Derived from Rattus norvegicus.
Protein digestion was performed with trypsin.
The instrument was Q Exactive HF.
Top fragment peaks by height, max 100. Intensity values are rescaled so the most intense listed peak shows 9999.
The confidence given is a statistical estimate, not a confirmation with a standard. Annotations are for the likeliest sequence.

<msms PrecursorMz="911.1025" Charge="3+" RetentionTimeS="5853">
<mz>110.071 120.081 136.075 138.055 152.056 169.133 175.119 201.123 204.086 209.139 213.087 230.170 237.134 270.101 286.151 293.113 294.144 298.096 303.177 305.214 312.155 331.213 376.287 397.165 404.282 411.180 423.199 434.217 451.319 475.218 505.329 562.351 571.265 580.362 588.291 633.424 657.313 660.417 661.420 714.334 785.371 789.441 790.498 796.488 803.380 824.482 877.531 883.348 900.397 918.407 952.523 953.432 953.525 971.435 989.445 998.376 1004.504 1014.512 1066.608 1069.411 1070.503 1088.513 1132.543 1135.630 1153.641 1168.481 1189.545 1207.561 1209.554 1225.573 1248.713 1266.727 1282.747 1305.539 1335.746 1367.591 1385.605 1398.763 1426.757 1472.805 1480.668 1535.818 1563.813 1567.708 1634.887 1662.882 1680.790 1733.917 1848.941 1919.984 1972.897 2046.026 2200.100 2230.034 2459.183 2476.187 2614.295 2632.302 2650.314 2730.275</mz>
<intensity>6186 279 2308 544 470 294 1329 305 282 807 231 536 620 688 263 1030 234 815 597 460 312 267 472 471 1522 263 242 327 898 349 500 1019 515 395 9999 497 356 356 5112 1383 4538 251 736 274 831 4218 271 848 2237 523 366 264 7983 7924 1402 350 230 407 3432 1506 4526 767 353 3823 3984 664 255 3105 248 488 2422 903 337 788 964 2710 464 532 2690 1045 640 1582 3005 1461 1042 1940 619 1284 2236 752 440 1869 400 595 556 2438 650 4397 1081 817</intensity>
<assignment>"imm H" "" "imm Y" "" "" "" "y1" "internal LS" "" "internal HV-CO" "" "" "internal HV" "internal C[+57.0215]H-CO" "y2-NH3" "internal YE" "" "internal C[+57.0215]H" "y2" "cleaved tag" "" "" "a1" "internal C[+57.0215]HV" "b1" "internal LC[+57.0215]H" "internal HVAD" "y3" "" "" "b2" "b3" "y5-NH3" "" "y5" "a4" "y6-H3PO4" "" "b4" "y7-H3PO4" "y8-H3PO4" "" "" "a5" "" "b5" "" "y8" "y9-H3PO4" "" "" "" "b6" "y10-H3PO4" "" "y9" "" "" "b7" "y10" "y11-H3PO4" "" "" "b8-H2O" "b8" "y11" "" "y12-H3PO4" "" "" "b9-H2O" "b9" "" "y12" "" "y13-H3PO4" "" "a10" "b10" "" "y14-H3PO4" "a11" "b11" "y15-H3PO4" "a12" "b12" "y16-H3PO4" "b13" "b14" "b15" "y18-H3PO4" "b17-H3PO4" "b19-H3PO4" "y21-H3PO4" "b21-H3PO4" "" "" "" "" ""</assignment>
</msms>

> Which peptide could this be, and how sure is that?
[+304.2071]-VTGVYELSLC[+57.0215]HVADAGS[+79.9663]PGMQR 99%

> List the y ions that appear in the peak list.
y1, y2, y3, y5, y8, y9, y10, y11 and y12.

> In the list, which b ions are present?
b1, b2, b3, b4, b5, b6, b7, b8, b9, b10, b11, b12, b13, b14 and b15.